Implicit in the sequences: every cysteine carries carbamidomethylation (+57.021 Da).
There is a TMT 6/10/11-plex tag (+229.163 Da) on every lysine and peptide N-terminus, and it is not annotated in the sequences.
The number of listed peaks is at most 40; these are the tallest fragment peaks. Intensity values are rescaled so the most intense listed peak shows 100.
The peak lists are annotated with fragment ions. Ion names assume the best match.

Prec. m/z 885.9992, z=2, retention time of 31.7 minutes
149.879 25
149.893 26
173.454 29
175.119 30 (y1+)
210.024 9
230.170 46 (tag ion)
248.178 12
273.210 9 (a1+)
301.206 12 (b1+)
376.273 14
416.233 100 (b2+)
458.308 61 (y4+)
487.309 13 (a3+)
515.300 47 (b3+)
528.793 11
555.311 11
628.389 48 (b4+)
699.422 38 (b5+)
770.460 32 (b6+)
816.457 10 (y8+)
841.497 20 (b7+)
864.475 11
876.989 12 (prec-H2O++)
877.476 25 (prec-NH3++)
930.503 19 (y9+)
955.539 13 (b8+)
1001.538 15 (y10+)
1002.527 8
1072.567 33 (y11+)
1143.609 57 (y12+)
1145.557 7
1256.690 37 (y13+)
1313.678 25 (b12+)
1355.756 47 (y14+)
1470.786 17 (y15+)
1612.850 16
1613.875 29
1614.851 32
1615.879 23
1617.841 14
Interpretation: ADVIAAANTAADVALR - 0.99
PTMs: only the fixed ones
Mass error: -0.0 ppm
Matched intensity: 74%

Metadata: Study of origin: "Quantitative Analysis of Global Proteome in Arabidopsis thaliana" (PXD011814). The specimen is from Arabidopsis thaliana. The digestion used trypsin. Fragment spectra were generated by HCD and measured on Q Exactive.